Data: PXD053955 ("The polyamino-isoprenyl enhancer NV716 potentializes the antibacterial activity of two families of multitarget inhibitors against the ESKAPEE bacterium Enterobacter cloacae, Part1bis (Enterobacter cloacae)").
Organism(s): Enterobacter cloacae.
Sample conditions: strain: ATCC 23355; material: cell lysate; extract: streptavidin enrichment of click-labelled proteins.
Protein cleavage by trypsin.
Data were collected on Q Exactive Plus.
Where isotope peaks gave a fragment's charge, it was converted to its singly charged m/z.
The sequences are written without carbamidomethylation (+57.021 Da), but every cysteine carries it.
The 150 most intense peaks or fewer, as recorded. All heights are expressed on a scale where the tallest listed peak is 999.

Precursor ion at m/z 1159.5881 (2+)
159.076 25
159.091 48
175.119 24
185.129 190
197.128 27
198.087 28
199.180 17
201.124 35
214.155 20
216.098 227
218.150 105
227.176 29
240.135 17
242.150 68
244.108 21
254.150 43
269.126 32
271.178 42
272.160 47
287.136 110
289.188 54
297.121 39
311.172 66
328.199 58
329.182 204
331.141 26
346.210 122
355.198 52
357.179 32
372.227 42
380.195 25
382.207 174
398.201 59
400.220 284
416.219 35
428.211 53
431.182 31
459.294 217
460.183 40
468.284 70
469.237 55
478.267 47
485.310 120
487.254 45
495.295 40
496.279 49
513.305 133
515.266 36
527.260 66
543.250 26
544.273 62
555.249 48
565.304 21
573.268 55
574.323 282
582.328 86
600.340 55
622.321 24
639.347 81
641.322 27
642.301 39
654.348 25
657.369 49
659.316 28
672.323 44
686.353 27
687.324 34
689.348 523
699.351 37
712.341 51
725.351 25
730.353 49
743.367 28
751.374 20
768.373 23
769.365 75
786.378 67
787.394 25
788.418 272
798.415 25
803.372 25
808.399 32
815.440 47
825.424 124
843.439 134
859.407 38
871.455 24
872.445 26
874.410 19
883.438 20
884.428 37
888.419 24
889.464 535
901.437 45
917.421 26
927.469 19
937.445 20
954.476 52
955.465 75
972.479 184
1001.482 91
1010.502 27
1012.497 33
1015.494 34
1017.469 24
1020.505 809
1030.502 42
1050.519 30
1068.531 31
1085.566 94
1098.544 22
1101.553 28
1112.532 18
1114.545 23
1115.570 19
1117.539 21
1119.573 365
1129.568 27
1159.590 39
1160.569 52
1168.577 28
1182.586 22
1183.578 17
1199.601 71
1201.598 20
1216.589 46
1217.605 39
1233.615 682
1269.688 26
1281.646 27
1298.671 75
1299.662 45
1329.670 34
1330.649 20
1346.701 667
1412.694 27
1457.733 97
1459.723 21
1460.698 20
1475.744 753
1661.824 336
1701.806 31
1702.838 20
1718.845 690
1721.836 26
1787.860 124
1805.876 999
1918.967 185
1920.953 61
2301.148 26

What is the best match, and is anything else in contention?
LASQLSGWELNVMTVDDLQAK (0.99)

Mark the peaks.
internal AS 159.08
immonium W 159.09
b2 185.13
internal SQ-H2O 198.09
y2-NH3 201.12
internal QL-CO 214.16
internal SQ 216.10
y2 218.15
internal QL 242.15
internal GW 244.11
b3-H2O 254.15
internal ASQ-H2O 269.13
b3 272.16
internal ASQ 287.14
y3-H2O 328.20
y3-NH3 329.18
internal SGW 331.14
y3 346.21
internal ELN 357.18
a4 372.23
b4-H2O 382.21
b4 400.22
internal TVDD 431.18
y4 459.29
internal SGWE 460.18
a5 485.31
b5-H2O 495.30
b5-NH3 496.28
b5 513.31
y5 574.32
b6-H2O 582.33
b6 600.34
b7-H2O 639.35
y6-NH3 672.32
y6 689.35
y7 788.42
a8 815.44
b8-H2O 825.42
b8 843.44
y8-H2O 871.46
y8-NH3 872.45
y8 889.46
b9-H2O 954.48
b9 972.48
y18-NH3++ 1015.49
y9 1020.51
b10-NH3 1068.53
b10 1085.57
y10 1119.57
p++ 1159.59
b11-NH3 1182.59
b11 1199.60
y11-NH3 1216.59
y11 1233.62
b12-NH3 1281.65
b12 1298.67
y12-NH3 1329.67
y12 1346.70
b13-NH3 1412.69
y13-H2O 1457.73
y13 1475.74
y14 1661.82
y15-NH3 1701.81
y15 1718.85
y16-H2O 1787.86
y16 1805.88
y17 1918.97

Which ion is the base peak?
Assignment for m/z 1805.876: y16, i.e. the last 16 residues (SGWELNVMTVDDLQAK), charge 1+.

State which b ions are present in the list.
b2, b3, b4, b5, b6, b8, b9, b10, b11 and b12.